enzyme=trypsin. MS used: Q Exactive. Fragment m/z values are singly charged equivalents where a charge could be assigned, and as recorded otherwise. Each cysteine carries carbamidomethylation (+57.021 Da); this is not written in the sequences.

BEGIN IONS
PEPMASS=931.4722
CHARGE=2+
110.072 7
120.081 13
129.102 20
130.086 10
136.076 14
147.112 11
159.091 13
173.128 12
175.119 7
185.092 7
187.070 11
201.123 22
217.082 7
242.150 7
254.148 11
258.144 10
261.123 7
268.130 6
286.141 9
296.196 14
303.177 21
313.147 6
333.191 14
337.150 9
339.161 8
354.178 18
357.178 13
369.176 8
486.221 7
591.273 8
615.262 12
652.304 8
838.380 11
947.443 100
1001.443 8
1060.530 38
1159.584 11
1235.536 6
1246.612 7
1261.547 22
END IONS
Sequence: LSLGGGMSVLPSTAEEWK
Match probability: 90%
Mods: none
Mass error: +0.4 ppm
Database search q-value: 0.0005
Measured neutral mass: 1860.930 Da
Assignments: 947.443 -> y8, 1060.530 -> y9, 201.123 -> b2, 129.102 -> y1-H2O, 333.191 -> y2, 296.196 -> b3-H2O, 159.091 -> Imm-W, 357.178 -> internal-PSTA, 615.262 -> internal-PSTAEE, 173.128 -> a2, 1159.584 -> y10, 147.112 -> y1, 130.086 -> y1-NH3, 258.144 -> internal-SLG, 286.141 -> internal-PST, 591.273 -> y4, 1246.612 -> y11, 486.221 -> internal-PSTAE, 185.092 -> internal-PS, 268.130 -> internal-PST-H2O